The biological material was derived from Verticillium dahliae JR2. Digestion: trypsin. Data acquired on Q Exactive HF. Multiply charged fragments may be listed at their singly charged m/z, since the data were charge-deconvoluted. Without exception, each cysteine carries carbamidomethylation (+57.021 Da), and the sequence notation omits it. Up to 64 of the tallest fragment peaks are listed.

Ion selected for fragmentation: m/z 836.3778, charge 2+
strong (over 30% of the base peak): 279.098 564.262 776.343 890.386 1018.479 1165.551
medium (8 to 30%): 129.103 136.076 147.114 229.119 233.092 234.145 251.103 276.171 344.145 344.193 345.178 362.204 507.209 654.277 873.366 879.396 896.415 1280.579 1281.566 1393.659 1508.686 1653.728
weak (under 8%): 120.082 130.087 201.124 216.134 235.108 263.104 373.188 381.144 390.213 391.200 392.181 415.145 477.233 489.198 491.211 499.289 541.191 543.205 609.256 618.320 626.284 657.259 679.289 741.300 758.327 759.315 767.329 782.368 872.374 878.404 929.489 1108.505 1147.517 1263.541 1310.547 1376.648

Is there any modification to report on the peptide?
No modification to report.

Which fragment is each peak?
y1+ (147.11), y2+ (234.15), y3+ (362.20), y4+ (477.23), y5+ (564.26), y6+ (679.29), y7+ (776.34), y8+ (890.39), y9+ (1018.48), y10+ (1165.55), y11+ (1280.58), y12+ (1393.66), y13+ (1508.69), b2+ (279.10), b3+ (392.18), b4+ (507.21), b5+ (654.28), b6+ (782.37), b7+ (896.42), b9+ (1108.51), b11+ (1310.55), y1-H2O+ (129.10), y1-NH3+ (130.09), y2-H2O+ (216.13), y3-H2O+ (344.19), y3-NH3+ (345.18), y7-H2O+ (758.33), y7-NH3+ (759.32), y8-H2O+ (872.37), y8-NH3+ (873.37), y11-NH3+ (1263.54), b4-H2O+ (489.20), b7-H2O+ (878.40), b7-NH3+ (879.40), a2+ (251.10), a5+ (626.28), int DL-CO (201.12), int DL (229.12), int DF-CO (235.11), int DF (263.10), int FK (276.17), int DLD (344.15), int FKN (390.21), int DFK (391.20), int PDSD (415.15), int DLDF (491.21), int PDSDQ (543.21), imm. F (120.08), imm. Y (136.08)

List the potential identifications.
YDLDFKNPDSDQSK - very strong, 99%

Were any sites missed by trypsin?
1 (after K6).

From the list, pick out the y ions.
y1, y2, y3, y4, y5, y6, y7, y8, y9, y10, y11, y12 and y13.

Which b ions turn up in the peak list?
b2, b3, b4, b5, b6, b7, b9 and b11.